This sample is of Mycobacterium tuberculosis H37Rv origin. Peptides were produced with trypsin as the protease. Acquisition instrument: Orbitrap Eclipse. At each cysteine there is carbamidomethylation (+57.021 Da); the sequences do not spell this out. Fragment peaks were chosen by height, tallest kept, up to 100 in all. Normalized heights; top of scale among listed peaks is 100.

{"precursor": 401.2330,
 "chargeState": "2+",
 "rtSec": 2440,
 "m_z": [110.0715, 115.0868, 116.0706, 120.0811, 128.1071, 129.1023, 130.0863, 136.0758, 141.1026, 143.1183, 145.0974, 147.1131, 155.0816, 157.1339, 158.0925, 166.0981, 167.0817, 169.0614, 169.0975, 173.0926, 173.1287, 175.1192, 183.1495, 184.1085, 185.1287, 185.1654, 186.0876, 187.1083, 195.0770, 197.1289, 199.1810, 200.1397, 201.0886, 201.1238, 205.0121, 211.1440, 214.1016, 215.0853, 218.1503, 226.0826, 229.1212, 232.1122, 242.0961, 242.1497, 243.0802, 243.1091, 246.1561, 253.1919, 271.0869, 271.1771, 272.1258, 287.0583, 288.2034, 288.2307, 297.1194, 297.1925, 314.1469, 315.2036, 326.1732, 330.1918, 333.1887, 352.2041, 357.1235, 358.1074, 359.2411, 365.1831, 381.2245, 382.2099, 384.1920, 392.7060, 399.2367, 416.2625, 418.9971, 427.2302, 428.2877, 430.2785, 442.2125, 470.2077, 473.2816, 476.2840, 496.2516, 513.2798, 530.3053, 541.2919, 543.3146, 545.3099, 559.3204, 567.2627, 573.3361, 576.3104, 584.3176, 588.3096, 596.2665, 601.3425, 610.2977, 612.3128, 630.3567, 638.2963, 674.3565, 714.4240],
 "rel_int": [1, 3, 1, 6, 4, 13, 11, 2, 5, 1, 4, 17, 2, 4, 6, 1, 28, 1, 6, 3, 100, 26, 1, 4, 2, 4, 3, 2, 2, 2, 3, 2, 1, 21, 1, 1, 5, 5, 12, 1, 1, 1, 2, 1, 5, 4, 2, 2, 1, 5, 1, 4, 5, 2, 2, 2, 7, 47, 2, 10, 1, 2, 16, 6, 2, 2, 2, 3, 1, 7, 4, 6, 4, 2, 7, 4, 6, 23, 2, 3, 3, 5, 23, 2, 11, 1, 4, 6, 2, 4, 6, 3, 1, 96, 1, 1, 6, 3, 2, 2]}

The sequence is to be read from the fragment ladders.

Precursor record: m/z 401.2330 | charge 2+ | neutral mass 800.451 Da.

y fragments, read from the C-terminus, starting with one water and one proton (19.018):
y1 175.1192: +156.1014 = R
y2 288.2034: +113.0842 = L/I
y3 416.2625: +128.0591 = Q
y4 530.3053: +114.0428 = N
y5 601.3425: +71.0372 = A
y6 714.4240: +113.0815 = L/I
Interval from the last y ion to the full peptide (MH+): 87.03 = S

The match is SLANQLR (calculated mass 800.450 Da). The mass differences alone cannot distinguish L from I.

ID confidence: 99%
Assignments:
ion	m/z
internal LA-CO	157.13
y1-NH3+	158.09
a2+	173.13
y1+	175.12
internal LA	185.13
internal AN	186.09
b2+	201.12
internal QL	242.15
internal NQ	243.11
y2-NH3+	271.18
y2+	288.20
internal ANQ	314.15
y3-NH3+	399.24
y3+	416.26
internal LANQ	427.23
b5-H2O+	496.25
y4-NH3+	513.28
y4+	530.31
y5-NH3+	584.32
y5+	601.34
y6+	714.42
Probable second peptide in the scan: QMDLPAK/2 at m/z 401.71, with y1+ 147.11, y2+ 218.15, y3+ 315.20, y4+ 428.29, y5+ 543.31, y6+ 674.36